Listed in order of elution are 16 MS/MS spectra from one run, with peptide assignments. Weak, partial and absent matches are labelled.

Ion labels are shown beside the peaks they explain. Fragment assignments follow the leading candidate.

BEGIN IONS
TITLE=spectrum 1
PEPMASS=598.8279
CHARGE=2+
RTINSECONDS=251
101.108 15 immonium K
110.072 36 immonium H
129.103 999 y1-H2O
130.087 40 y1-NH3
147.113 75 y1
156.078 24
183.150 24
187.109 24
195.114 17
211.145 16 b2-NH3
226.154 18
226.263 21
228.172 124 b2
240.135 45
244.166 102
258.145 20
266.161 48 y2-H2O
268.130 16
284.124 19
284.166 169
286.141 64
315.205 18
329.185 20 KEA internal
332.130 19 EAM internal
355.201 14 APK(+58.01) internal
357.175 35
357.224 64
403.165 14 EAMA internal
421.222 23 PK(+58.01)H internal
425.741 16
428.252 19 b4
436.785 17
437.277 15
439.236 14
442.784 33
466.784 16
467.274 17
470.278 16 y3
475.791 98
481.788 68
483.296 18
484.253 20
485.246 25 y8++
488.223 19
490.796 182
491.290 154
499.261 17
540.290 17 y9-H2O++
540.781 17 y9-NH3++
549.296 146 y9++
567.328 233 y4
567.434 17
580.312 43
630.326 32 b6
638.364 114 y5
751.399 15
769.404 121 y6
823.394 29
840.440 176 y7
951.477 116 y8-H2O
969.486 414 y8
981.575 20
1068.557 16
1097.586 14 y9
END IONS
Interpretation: VKEAMAPK(+58.01)HK
Confidence: 0.75
Other candidates: other (0.25)

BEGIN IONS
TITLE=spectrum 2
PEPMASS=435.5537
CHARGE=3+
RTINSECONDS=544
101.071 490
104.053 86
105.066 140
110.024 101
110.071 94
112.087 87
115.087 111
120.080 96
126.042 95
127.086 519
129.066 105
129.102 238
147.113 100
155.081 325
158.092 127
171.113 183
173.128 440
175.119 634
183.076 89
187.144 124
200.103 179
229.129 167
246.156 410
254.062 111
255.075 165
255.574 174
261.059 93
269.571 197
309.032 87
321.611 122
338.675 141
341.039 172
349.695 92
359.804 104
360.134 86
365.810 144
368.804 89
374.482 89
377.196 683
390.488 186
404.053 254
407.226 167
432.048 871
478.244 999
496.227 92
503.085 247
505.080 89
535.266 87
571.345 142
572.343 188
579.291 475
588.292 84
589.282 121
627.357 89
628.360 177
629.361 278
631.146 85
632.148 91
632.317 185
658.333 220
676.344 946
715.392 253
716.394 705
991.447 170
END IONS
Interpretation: not identified

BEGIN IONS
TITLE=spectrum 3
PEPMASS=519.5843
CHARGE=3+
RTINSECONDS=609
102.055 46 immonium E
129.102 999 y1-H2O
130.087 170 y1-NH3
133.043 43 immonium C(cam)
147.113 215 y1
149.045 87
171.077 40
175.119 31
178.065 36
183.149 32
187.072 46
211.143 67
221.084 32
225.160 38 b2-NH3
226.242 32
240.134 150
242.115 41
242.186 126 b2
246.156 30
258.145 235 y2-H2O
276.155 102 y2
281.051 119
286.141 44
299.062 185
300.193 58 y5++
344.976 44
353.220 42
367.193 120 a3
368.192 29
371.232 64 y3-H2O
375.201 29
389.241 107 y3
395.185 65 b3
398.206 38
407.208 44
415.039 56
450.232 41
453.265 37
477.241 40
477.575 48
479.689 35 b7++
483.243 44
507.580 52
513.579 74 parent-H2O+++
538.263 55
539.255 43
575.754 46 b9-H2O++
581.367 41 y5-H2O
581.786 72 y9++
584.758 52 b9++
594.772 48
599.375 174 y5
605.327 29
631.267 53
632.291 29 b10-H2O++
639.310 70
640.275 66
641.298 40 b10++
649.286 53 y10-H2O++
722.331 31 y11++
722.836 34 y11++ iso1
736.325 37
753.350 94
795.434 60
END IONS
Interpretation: LKEC(+57.02)C(+57.02)DKPLLEK with an aluminium ion in place of three protons (+23.958 Da); the site is not settled
Confidence: 0.90
Other candidates: none found

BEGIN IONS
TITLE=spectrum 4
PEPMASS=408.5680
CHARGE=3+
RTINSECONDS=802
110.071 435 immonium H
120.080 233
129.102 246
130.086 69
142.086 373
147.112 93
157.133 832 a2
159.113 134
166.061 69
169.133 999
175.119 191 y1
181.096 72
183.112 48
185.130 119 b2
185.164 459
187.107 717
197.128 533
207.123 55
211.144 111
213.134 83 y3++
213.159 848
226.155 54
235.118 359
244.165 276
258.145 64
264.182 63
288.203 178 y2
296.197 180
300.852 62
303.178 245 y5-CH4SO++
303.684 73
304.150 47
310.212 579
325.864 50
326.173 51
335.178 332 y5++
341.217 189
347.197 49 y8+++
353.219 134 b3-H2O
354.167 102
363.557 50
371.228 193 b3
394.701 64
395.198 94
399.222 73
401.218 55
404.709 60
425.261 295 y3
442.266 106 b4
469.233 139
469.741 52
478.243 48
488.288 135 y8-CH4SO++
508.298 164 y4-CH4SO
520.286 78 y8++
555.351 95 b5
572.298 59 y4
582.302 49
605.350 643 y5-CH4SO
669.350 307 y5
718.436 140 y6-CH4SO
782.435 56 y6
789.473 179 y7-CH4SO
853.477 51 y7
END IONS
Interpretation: ALK(+58.01)ALPM(+15.99)HIR
Confidence: 0.75
Other candidates: other (0.25)

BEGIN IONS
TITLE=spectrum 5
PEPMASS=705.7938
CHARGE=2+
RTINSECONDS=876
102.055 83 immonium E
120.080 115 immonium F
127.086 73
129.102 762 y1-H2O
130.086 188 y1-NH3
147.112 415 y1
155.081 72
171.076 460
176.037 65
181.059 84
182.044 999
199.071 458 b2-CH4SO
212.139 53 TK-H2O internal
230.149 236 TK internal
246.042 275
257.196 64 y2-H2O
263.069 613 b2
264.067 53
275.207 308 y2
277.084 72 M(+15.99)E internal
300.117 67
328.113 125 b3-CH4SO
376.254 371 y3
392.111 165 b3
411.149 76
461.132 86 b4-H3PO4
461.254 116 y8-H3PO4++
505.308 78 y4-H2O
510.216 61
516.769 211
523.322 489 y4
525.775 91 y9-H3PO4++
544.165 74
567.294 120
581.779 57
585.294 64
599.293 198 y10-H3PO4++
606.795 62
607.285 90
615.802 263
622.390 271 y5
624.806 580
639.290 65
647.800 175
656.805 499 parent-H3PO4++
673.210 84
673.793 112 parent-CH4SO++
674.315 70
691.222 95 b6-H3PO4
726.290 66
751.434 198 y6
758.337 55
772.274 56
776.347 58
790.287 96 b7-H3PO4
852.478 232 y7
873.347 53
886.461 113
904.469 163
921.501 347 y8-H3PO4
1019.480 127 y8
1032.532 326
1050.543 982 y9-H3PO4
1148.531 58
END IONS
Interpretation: DM(+15.99)ES(+79.97)TEVFTKK
Confidence: 0.98
Other candidates: none found
Bond coverage: 9 of 10

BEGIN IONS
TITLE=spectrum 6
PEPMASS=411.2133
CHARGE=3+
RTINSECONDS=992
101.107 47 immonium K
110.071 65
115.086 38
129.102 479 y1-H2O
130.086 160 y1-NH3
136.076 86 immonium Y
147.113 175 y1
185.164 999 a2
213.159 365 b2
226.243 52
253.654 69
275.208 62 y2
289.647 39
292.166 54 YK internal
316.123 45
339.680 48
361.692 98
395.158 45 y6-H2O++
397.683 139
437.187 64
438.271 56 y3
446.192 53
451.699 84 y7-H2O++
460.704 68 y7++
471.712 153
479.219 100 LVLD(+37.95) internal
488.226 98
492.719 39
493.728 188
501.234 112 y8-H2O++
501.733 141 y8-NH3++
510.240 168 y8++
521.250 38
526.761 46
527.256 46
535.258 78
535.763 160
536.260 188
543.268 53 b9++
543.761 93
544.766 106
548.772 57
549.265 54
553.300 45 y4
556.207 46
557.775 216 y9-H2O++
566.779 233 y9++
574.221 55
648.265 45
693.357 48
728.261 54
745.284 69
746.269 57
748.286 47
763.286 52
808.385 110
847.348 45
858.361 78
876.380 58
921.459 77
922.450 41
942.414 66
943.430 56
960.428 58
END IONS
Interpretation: VLVLDTDYKK with a calcium ion in place of two protons (+37.947 Da) (unlocalised)
Confidence: 0.90
Other candidates: none found

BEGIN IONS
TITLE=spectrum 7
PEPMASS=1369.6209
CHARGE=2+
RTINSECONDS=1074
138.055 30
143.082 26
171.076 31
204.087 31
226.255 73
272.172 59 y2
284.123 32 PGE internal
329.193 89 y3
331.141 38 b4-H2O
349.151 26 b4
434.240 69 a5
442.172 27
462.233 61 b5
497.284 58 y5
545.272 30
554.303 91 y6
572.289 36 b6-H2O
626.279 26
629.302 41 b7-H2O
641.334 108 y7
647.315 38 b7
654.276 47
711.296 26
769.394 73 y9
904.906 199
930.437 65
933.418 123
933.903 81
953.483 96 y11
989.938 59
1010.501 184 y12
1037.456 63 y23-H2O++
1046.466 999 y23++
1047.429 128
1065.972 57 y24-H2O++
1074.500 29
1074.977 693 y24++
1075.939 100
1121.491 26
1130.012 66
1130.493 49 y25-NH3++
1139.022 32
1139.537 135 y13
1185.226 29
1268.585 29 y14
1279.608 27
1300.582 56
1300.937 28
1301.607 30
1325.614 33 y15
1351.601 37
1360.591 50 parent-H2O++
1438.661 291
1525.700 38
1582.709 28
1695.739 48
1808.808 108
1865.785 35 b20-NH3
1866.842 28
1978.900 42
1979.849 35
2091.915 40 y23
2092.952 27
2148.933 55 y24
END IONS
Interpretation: GFSGLQGPPGPPGS(+79.97)PGEQ(+0.98)GPSGASGPAGPR
Confidence: 0.90
Other candidates: none found
Bond coverage: 15 of 29

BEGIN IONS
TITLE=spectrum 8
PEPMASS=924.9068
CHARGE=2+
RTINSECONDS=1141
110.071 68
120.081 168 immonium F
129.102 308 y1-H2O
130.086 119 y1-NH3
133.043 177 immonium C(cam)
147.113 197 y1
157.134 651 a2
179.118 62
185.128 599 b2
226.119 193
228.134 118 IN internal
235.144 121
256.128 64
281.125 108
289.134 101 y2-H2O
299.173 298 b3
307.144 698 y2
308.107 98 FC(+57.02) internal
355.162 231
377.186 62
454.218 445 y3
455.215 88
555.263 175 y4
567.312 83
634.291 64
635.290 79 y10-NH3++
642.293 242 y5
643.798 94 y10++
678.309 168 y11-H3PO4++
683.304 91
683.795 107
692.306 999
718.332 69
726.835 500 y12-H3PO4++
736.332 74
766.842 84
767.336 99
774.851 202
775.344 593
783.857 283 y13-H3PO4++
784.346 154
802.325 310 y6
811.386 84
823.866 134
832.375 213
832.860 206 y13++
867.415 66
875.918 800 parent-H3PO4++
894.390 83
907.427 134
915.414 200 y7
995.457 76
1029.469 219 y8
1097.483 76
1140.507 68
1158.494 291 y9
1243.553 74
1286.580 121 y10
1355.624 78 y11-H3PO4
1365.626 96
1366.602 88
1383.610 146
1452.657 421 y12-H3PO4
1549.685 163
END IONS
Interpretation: AINPS(+79.97)KENLC(+57.02)STFC(+57.02)K
Confidence: 0.99
Other candidates: none found
Bond coverage: 12 of 14

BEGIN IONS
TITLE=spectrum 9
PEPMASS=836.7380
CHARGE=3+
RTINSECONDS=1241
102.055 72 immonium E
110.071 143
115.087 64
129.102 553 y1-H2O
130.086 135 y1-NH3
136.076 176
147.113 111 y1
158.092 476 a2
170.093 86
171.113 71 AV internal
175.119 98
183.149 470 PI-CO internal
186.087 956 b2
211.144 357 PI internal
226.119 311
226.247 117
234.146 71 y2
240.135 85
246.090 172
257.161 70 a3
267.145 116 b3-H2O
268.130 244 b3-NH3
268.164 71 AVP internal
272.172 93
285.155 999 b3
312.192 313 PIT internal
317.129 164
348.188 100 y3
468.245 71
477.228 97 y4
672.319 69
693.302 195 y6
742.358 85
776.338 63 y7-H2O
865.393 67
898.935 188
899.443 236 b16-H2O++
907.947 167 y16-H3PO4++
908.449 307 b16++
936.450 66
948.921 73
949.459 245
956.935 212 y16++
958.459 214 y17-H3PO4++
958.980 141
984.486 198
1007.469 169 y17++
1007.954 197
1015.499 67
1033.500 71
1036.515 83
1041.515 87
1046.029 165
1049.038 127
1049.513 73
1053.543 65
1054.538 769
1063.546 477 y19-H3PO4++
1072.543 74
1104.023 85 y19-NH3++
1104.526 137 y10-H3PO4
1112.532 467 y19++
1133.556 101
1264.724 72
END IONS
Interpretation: NAVPITPTLNREQLS(+79.97)TSEENSK
Confidence: 0.60
Other candidates: NAVPITPTLNREQLST(+79.97)SEENSK (0.25); other (0.15)
The fragments leave the site open.

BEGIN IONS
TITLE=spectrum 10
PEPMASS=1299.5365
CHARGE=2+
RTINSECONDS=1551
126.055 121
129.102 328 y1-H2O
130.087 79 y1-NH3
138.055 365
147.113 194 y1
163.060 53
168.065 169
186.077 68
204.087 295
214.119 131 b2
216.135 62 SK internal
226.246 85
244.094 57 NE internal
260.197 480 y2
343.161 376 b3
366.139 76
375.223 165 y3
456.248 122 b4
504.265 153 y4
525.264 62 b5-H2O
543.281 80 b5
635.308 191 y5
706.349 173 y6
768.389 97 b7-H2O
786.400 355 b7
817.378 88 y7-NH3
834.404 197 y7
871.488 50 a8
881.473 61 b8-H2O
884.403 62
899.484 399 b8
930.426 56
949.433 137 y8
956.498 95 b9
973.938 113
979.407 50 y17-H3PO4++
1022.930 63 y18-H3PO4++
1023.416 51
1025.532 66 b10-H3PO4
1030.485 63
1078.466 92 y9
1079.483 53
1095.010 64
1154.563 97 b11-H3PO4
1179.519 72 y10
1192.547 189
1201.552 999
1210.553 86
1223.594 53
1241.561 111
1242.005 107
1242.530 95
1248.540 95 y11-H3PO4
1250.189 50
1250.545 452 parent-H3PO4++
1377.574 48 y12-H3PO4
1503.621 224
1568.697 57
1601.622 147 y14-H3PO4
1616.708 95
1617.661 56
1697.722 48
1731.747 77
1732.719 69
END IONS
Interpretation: VNELSKDIGS(+79.97)ES(+79.97)TEDQAMEDIK
Confidence: 0.95
Other candidates: none found
Bond coverage: 17 of 21

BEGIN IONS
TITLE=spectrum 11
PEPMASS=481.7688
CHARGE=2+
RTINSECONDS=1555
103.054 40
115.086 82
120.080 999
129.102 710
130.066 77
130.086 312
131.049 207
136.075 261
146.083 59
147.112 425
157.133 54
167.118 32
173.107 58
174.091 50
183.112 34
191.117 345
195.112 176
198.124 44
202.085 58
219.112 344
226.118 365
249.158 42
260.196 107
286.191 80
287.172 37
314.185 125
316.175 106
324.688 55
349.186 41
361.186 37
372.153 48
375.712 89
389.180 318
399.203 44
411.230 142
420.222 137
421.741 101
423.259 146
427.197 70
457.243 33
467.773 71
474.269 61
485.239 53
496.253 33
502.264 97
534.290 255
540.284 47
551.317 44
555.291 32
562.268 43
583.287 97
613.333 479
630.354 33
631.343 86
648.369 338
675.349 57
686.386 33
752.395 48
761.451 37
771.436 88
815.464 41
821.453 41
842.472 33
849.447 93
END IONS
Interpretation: unidentified

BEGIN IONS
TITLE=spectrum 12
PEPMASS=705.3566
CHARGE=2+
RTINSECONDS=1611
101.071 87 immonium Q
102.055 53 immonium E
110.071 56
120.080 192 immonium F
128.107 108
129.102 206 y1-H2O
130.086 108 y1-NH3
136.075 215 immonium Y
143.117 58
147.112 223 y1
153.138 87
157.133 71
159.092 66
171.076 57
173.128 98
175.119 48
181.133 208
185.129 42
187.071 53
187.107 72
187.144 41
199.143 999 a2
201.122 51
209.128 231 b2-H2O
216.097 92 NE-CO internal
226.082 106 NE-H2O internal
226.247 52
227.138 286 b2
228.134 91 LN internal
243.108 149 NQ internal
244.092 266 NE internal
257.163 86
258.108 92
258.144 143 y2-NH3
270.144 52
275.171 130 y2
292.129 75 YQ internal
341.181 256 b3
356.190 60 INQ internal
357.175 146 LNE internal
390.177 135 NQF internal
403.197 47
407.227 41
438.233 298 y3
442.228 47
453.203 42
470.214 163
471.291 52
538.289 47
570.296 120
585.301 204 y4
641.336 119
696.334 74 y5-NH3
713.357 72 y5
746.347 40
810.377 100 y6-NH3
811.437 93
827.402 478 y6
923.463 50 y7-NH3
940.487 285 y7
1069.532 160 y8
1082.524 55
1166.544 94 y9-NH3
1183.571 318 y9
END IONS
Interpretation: (+42.01)-ALNEINQFYQK
Confidence: 0.80
Other candidates: other (0.20)

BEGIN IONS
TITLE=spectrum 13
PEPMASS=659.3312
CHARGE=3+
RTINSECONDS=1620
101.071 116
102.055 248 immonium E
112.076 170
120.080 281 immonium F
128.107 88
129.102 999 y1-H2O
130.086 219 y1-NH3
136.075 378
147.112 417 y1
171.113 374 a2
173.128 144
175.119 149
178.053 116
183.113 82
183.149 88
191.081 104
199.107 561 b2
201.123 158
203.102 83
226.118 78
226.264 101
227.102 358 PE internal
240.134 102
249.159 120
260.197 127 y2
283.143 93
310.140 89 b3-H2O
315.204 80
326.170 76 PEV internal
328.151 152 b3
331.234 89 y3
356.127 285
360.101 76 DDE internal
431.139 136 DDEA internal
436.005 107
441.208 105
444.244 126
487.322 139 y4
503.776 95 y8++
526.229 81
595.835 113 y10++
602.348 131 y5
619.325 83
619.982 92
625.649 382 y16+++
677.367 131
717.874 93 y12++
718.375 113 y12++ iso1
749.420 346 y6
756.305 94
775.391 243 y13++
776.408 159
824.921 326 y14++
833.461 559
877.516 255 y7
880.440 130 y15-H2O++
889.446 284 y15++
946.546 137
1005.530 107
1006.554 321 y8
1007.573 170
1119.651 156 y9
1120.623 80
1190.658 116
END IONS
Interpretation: TPEVDDEALEKFDK(+27.99)ALK
Confidence: 0.90
Other candidates: none found
Bond coverage: 15 of 16

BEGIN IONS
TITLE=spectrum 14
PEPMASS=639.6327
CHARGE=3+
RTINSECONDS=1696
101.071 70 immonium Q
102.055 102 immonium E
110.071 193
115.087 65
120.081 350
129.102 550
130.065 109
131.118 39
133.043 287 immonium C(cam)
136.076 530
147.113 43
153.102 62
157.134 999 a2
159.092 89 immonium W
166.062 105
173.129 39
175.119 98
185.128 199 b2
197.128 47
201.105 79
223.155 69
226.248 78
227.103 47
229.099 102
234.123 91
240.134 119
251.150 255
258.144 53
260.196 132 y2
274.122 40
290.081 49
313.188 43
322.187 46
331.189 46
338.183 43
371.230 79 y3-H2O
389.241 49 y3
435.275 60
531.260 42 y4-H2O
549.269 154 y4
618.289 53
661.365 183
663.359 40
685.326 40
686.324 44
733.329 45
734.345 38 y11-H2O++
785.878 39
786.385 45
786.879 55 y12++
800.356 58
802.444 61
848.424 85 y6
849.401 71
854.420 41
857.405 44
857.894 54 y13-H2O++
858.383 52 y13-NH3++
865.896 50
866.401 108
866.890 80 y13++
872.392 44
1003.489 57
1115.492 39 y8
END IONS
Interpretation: ALC(+57.02)SEKLDQWLC(+57.02)EKL plus an aluminium ion in place of three protons (+23.958 Da), site not determined
Confidence: 0.90
Other candidates: none found

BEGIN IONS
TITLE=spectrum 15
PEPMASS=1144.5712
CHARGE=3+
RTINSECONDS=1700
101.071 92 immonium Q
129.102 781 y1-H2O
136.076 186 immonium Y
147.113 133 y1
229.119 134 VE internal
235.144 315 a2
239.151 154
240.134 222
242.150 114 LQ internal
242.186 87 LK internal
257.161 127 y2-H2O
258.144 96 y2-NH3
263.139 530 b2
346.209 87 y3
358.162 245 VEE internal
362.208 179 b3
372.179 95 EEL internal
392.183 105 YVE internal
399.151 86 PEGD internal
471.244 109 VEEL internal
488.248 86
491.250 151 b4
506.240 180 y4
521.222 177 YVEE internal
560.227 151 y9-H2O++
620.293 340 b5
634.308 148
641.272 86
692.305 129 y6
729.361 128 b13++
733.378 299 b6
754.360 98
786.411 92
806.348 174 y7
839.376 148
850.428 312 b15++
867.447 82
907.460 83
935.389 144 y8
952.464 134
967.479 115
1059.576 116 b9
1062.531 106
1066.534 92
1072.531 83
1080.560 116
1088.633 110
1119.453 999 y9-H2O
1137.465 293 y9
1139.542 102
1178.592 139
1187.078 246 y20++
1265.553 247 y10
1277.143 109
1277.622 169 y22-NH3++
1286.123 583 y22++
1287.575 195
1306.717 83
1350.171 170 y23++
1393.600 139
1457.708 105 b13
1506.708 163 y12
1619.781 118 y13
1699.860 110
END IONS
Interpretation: VYVEELKPTPEGDLEILLQKW(+15.99)ENGEC(+57.02)AQK
Confidence: 0.90
Other candidates: none found
Bond coverage: 19 of 28

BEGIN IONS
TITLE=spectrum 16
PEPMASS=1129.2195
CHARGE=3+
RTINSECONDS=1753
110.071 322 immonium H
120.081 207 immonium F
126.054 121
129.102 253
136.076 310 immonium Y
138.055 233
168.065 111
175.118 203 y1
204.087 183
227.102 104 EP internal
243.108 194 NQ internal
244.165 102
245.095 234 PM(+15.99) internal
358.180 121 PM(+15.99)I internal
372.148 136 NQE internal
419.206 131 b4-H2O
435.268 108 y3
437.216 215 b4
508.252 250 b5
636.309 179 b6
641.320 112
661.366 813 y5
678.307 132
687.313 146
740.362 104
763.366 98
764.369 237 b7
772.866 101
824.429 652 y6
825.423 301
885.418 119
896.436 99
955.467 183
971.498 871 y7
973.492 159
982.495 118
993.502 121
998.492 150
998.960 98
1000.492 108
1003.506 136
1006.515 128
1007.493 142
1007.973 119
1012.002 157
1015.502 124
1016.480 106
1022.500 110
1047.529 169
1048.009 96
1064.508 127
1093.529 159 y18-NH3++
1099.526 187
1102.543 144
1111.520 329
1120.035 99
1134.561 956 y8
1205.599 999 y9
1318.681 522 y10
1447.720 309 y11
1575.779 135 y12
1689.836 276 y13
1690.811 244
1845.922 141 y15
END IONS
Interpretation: EGIHAQQK(+162.05)EPM(+15.99)IGVNQELAYFYPELFR
Confidence: 0.65
Other candidates: EGIHAQQK(+162.05)EP(+15.99)MIGVNQELAYFYPELFR (0.25)
The fragments leave the site open.

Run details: The analysed material came from Homo sapiens. The sample: material: ancient tooth. Proteolytic enzyme: trypsin. What were the spectra measured on? Orbitrap Exploris 480.